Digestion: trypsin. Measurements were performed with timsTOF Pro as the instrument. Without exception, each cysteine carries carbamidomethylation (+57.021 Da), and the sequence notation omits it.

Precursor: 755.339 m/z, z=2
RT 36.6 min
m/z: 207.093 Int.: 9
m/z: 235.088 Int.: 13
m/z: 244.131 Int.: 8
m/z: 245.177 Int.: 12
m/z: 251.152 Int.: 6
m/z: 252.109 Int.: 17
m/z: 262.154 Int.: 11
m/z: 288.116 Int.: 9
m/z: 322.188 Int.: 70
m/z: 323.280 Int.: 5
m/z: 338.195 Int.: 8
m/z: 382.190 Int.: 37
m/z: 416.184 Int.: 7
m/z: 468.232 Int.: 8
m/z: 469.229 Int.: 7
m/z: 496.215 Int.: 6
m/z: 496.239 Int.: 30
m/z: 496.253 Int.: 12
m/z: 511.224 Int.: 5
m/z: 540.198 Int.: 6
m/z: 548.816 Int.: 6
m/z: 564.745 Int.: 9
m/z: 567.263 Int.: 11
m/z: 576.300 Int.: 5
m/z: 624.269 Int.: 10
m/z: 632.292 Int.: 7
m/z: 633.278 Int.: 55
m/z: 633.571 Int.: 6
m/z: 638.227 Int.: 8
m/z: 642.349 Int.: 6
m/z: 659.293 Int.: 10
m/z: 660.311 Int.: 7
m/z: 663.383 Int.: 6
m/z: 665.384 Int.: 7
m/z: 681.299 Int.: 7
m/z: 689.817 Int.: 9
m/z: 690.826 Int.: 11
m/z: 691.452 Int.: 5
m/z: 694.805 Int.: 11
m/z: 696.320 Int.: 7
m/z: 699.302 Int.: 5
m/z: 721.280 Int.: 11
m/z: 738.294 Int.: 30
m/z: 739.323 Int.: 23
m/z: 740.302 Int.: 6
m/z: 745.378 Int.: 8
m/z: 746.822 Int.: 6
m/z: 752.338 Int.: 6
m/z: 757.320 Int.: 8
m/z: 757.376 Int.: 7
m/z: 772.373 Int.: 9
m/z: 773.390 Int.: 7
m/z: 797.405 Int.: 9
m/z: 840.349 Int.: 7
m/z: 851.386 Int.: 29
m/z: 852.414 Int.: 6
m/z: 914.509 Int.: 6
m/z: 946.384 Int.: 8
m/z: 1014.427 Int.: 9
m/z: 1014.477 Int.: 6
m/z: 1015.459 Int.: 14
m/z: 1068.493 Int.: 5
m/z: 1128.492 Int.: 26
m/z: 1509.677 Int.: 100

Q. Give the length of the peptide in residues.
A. 12 residues.

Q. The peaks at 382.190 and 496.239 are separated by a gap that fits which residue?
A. The difference is 114.049, which corresponds to asparagine (N), residue mass 114.043.

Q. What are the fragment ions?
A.
322.188 y2
738.294 y6
851.386 y7
1128.492 y9
564.745 y9^2
633.278 y10^2
689.817 y11^2
382.190 b3
496.239 b4
659.293 b5
772.373 b6
721.280 y6-NH3
624.269 y10-H2O^2
681.299 y11-NH3^2
746.822 prec-NH3^2
1509.677 prec
251.152 LH internal
252.109 HN internal

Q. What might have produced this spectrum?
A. MLHNYIGDEDFR (very strong)

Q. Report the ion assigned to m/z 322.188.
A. The peak at m/z 322.188 is y2: the last 2 residues (FR), charge 1+.

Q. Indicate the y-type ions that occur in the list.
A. y2, y6, y7, y9, y10 and y11.

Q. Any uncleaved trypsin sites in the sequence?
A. Zero.